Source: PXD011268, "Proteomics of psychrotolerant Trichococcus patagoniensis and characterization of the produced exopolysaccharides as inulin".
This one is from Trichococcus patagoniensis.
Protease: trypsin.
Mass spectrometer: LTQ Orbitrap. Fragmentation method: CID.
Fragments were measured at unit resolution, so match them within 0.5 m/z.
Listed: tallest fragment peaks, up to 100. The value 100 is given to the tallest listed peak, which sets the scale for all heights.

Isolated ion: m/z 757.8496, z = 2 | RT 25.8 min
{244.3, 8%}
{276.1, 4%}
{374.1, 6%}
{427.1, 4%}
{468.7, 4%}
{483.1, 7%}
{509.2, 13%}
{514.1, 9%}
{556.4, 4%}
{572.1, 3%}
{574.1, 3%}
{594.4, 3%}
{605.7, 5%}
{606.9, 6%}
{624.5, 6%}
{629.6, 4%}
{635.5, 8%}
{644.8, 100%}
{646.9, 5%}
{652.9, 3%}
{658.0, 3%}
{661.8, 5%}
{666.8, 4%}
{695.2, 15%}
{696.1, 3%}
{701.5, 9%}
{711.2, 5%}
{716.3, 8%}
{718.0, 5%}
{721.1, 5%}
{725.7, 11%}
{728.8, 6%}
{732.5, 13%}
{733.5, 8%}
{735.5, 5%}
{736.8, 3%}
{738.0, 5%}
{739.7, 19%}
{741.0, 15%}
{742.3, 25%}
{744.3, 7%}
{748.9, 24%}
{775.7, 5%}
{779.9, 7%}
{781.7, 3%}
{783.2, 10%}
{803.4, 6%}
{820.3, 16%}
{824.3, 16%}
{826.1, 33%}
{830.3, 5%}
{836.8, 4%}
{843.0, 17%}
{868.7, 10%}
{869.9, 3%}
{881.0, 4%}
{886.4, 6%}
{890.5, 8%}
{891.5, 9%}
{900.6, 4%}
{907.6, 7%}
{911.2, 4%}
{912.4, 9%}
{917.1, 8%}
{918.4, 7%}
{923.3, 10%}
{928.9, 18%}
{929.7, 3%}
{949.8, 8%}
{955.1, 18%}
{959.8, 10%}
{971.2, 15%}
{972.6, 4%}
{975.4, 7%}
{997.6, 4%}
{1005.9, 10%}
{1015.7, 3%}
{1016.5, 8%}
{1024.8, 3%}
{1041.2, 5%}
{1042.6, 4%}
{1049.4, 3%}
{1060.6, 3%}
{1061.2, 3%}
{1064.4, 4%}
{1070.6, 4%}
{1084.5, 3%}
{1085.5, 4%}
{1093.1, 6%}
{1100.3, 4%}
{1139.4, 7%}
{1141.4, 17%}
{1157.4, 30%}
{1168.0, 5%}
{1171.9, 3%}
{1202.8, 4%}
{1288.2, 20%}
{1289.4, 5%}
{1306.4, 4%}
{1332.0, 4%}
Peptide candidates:
1. ILM[Oxidation]GEMEADGGTFK | 85%
2. ILMGEM[Oxidation]EADGGTFK | 15%
Same sequence; the site is what is uncertain.
Modified residues: oxidation on M3; Chemical formula: C64H103N15O23S2; Precursor error: +3.5 ppm; Explained intensity: 29%; Bonds covered: 9 of 13; Precursor neutral mass: 1513.685 Da; Order taken from the database: G10-K14
Peak identities (best match):
y12++: 644.8
precursor-H2O++: 748.9
y9: 955.1
y11: 1141.4
b7: 820.3
y8: 824.3
y7: 695.2
y5: 509.2
b8: 891.5
y13++: 701.5
b3: 374.1
y2-H2O: 276.1
y7 iso1: 696.1
y10: 1084.5